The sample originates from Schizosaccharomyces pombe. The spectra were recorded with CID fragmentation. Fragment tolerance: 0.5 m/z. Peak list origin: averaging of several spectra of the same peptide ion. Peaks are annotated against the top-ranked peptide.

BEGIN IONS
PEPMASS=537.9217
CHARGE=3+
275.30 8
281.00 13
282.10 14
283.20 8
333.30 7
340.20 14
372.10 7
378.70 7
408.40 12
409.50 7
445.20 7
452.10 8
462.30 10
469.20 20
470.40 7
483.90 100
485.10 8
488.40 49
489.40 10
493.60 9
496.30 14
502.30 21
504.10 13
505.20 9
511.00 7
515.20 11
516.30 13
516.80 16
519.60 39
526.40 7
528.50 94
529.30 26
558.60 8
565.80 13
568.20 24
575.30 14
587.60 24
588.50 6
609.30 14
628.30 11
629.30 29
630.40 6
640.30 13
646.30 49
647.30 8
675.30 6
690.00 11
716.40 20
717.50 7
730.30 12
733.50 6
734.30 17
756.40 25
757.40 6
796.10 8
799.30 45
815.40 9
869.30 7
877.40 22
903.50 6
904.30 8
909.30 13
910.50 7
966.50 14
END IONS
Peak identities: 333.30 y3, 496.30 y4, 609.30 y5, 756.40 y6, 378.70 y6 2+, 869.30 y7, 966.50 y8, 483.90 y8 2+, 519.60 y9 2+, 575.30 b5, 646.30 b6, 502.30 b9 2+, 640.30 b11 2+, 690.00 b12 2+, 733.50 b13 2+, 628.30 b6-H2O, 629.30 b6-NH3, 630.40 b6-NH3 iso1, 647.30 b6 iso1, 757.40 y6 iso1
Possible sequences: {"NC[Carbamidomethyl]DANAPLM[Oxidation]IYVSK": "high, 99%"}
Calculated mass: 1610.7433 Da
Matched intensity: 38%
Backbone bonds with an ion: 9 of 13